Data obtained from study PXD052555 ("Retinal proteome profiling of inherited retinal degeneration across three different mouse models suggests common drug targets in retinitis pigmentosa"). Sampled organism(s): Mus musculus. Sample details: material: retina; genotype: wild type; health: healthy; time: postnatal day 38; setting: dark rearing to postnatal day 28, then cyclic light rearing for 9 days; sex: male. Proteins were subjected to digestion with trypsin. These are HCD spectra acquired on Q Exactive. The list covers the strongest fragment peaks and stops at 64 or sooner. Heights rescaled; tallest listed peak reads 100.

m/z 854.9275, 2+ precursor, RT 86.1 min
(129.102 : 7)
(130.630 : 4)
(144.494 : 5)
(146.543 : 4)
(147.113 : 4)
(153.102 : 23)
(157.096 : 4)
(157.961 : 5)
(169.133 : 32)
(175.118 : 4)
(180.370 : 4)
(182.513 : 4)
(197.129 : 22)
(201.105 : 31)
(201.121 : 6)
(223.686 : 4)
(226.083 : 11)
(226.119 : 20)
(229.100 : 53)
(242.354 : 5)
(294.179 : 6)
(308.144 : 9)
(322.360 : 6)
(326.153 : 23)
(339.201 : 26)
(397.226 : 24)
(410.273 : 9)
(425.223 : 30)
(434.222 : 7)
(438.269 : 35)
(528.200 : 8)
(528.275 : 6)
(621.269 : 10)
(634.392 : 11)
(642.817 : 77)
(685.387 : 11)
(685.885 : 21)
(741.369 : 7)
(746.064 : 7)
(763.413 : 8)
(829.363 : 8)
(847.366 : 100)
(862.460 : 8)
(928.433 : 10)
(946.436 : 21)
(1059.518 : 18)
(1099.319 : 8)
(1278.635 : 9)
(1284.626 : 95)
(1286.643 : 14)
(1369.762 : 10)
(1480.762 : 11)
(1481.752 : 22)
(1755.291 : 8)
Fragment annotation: 147.113 [y1]; 621.269 [y5]; 847.366 [y7]; 946.436 [y8]; 1059.518 [y9]; 1284.626 [y11]; 642.817 [y11++]; 1480.762 [y13]; 229.100 [b2]; 326.153 [b3]; 425.223 [b4]; 763.413 [b7]; 129.102 [y1-H2O]; 829.363 [y7-H2O]; 928.433 [y8-H2O]; 308.144 [b3-H2O]; 201.105 [a2]; 397.226 [a4]; 169.133 [internal PV-CO]; 197.129 [internal PV]; 226.119 [internal PQ]; 294.179 [internal PVP]; 339.201 [internal PQL]; 438.269 [internal VPQL]; 634.392 [internal PVPQLV]
Peptide call: PMPVPQLVPETEDEK
Match confidence: very strong
Modified residues: none; Theoretical neutral mass: 1707.8389 Da; Precursor error: +0.9 ppm; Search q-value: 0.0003; Protein's organism: Mus musculus; Precursor neutral mass: 1707.840 Da; Residues the ladder does not order: P1-M2, P5-Q6, P9-E10, T11-E14